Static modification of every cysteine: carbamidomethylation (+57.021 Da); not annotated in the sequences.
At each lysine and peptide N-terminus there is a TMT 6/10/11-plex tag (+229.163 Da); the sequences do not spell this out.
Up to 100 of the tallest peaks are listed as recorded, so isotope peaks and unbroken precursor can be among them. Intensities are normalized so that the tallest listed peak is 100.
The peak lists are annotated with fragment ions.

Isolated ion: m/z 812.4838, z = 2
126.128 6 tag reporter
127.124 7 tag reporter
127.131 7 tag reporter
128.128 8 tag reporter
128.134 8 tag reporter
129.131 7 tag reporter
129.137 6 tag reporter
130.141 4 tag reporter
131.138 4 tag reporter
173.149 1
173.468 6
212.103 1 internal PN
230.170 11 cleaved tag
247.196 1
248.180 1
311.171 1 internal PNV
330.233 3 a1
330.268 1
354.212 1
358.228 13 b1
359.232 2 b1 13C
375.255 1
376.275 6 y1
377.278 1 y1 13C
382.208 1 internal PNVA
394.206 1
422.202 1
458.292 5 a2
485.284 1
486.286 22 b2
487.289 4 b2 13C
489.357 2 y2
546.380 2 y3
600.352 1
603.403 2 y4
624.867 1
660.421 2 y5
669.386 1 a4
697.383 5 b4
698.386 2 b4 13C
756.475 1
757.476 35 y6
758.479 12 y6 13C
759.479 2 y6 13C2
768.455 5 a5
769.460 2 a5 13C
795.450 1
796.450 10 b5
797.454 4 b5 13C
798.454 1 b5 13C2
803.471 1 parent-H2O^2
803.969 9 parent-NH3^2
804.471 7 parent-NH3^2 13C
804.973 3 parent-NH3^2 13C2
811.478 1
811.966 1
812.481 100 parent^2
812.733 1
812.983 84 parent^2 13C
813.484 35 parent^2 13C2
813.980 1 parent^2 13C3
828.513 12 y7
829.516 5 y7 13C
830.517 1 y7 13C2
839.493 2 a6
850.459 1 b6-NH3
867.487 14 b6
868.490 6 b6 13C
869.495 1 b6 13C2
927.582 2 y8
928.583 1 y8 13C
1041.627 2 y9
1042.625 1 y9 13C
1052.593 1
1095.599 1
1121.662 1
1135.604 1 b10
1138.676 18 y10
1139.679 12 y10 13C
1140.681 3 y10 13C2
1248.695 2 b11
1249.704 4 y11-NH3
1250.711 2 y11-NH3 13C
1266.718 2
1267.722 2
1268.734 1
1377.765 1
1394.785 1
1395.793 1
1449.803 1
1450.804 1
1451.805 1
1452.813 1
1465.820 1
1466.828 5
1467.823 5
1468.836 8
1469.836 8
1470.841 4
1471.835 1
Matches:
* QQPNVAPGGGLK, probability 0.99
Modifications: only the fixed ones | Chemical formula: C66[13C]8H124N18[15N]2O20 | Calculated monoisotopic mass: 1622.9510 Da | Precursor error: +1.3 ppm | Matched intensity: 89% | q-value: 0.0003

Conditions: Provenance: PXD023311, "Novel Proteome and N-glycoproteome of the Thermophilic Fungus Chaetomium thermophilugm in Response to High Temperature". Sample: Thermochaetoides thermophila. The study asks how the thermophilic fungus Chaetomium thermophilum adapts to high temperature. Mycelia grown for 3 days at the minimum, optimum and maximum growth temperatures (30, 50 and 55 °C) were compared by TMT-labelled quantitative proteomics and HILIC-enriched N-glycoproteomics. Experimental condition: strain: CGMCC 3.17990; material: mycelium; medium: CCM medium; time: 3 days growth; temperature: 30, 50 and 55 °C mixed in one TMT set; fraction: 13. Protease used: trypsin. Setup: Q Exactive Plus, HCD.